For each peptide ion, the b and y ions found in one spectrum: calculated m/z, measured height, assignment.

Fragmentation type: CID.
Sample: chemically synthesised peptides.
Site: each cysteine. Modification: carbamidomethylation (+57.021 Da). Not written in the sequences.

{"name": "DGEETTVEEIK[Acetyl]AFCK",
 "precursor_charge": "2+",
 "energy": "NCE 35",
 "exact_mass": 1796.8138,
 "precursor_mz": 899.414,
 "mass_to_charge": [302.098, 307.143, 431.141, 454.212, 525.249, 532.189, 633.236, 633.824, 695.354, 732.305, 748.869, 808.439, 813.390, 826.361, 841.901, 861.347, 937.481, 990.390, 1066.524, 1103.474, 1165.592, 1266.640, 1273.579, 1344.617, 1367.688, 1491.685, 1496.730, 1651.716],
 "I": [2, 12, 4, 23, 51, 5, 5, 2, 52, 12, 4, 22, 1, 2, 3, 9, 28, 12, 100, 22, 31, 25, 37, 24, 15, 16, 3, 9],
 "assignment": ["b(3)", "y(2)", "b(4)", "y(3)", "y(4)", "b(5)", "b(6)", "y(10)++", "y(5)", "b(7)", "y(12)++", "y(6)", "y(13)++", "b(14)++", "y(14)++", "b(8)", "y(7)", "b(9)", "y(8)", "b(10)", "y(9)", "y(10)", "b(11)", "b(12)", "y(11)", "b(13)", "y(12)", "b(14)"]}

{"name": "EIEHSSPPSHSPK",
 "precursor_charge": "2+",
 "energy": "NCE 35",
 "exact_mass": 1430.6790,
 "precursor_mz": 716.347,
 "mass_to_charge": [244.166, 326.674, 331.198, 462.233, 468.257, 509.235, 530.762, 551.252, 595.283, 596.267, 643.294, 652.341, 683.299, 749.394, 836.426, 923.458, 964.437, 1060.517, 1101.496, 1188.528, 1189.560],
 "I": [10, 1, 7, 2, 4, 18, 38, 2, 24, 20, 12, 31, 42, 100, 49, 62, 2, 13, 10, 18, 14],
 "assignment": ["y(2)", "y(6)++", "y(3)", "y(9)++", "y(4)", "b(4)", "y(10)++", "b(10)++", "y(11)++", "b(5)", "b(12)++", "y(6)", "b(6)", "y(7)", "y(8)", "y(9)", "b(9)", "y(10)", "b(10)", "b(11)", "y(11)"]}

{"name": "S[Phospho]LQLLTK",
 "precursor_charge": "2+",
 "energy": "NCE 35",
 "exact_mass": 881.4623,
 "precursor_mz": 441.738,
 "mass_to_charge": [147.113, 237.668, 248.160, 281.090, 301.697, 358.239, 361.245, 409.148, 474.329, 522.232, 602.387, 635.316, 715.471, 736.364],
 "I": [22, 2, 79, 27, 13, 6, 50, 48, 100, 25, 86, 44, 3, 26],
 "assignment": ["y(1)", "y(4)++", "y(2)", "b(2)", "y(5)++", "y(6)++", "y(3)", "b(3)", "y(4)", "b(4)", "y(5)", "b(5)", "y(6)", "b(6)"]}

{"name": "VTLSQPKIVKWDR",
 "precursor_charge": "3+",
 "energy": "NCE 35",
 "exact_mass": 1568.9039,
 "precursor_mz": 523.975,
 "mass_to_charge": [175.119, 201.123, 290.146, 302.664, 401.239, 472.787, 476.225, 547.850, 585.343, 604.320, 628.859, 685.401, 698.403, 703.389, 735.925, 816.473, 867.530],
 "I": [3, 5, 1, 1, 2, 1, 5, 1, 4, 3, 36, 100, 6, 2, 34, 2, 1],
 "assignment": ["y(1)", "b(2)", "y(2)", "y(4)++", "b(4)", "y(7)++", "y(3)", "b(10)++", "y(9)++", "y(4)", "y(10)++", "y(11)++", "b(12)++", "y(5)", "y(12)++", "y(6)", "b(8)"]}

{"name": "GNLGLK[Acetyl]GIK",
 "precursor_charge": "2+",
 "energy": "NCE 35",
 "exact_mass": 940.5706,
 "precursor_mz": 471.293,
 "mass_to_charge": [147.113, 172.072, 244.166, 260.197, 285.156, 300.708, 313.187, 317.218, 329.218, 342.177, 385.760, 398.240, 442.782, 455.261, 487.324, 600.408, 625.367, 657.429, 682.388, 770.513, 795.472],
 "I": [13, 22, 6, 11, 27, 11, 3, 42, 4, 10, 51, 6, 27, 27, 39, 25, 16, 100, 8, 24, 27],
 "assignment": ["y(1)", "b(2)", "y(4)++", "y(2)", "b(3)", "y(5)++", "b(6)++", "y(3)", "y(6)++", "b(4)", "y(7)++", "b(8)++", "y(8)++", "b(5)", "y(4)", "y(5)", "b(6)", "y(6)", "b(7)", "y(7)", "b(8)"]}

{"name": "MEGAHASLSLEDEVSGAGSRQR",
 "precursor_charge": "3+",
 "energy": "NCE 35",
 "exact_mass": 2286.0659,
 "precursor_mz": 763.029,
 "mass_to_charge": [261.090, 318.112, 337.688, 389.149, 459.279, 499.242, 523.771, 526.208, 581.284, 597.245, 603.332, 621.277, 645.805, 674.369, 684.277, 685.798, 702.347, 731.391, 735.332, 745.863, 797.361, 802.405, 818.423, 842.878, 845.921, 881.440, 884.393, 914.905, 917.491, 949.969, 985.488, 992.955, 997.477, 1013.999, 1046.534, 1056.984, 1078.520, 1126.520, 1241.547, 1370.589],
 "I": [2, 4, 2, 2, 5, 4, 12, 8, 8, 13, 1, 2, 6, 2, 9, 5, 4, 12, 9, 35, 3, 24, 3, 2, 87, 100, 2, 2, 2, 30, 5, 2, 1, 41, 5, 3, 9, 2, 3, 1],
 "assignment": ["b(2)", "b(3)", "y(6)++", "b(4)", "y(3)", "b(10)++", "y(10)++", "b(5)", "y(11)++", "b(6)", "y(5)", "b(12)++", "y(12)++", "y(6)", "b(7)", "b(13)++", "y(13)++", "y(7)", "b(14)++", "y(14)++", "b(8)", "y(15)++", "y(8)", "b(17)++", "y(16)++", "y(17)++", "b(9)", "b(19)++", "y(9)", "y(18)++", "y(19)++", "b(20)++", "b(10)", "y(20)++", "y(10)", "b(21)++", "y(21)++", "b(11)", "b(12)", "b(13)"]}

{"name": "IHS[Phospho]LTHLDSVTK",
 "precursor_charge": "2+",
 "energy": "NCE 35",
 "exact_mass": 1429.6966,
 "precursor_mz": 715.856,
 "mass_to_charge": [248.160, 251.150, 331.690, 347.229, 385.173, 400.219, 418.149, 434.261, 441.715, 450.743, 499.229, 507.285, 531.233, 542.745, 549.288, 590.784, 592.279, 632.280, 642.803, 659.314, 662.372, 769.339, 799.431, 882.423, 900.479, 997.450, 1013.563, 1084.482, 1180.561, 1183.551, 1284.598],
 "I": [20, 89, 6, 10, 29, 8, 11, 100, 21, 7, 9, 4, 13, 28, 37, 26, 10, 22, 23, 87, 65, 6, 44, 35, 53, 60, 82, 9, 81, 10, 7],
 "assignment": ["y(2)", "b(2)", "y(6)++", "y(3)", "b(6)++", "y(7)++", "b(3)", "y(4)", "b(7)++", "y(8)++", "b(8)++", "y(9)++", "b(4)", "b(9)++", "y(5)", "y(10)++", "b(10)++", "b(5)", "b(11)++", "y(11)++", "y(6)", "b(6)", "y(7)", "b(7)", "y(8)", "b(8)", "y(9)", "b(9)", "y(10)", "b(10)", "b(11)"]}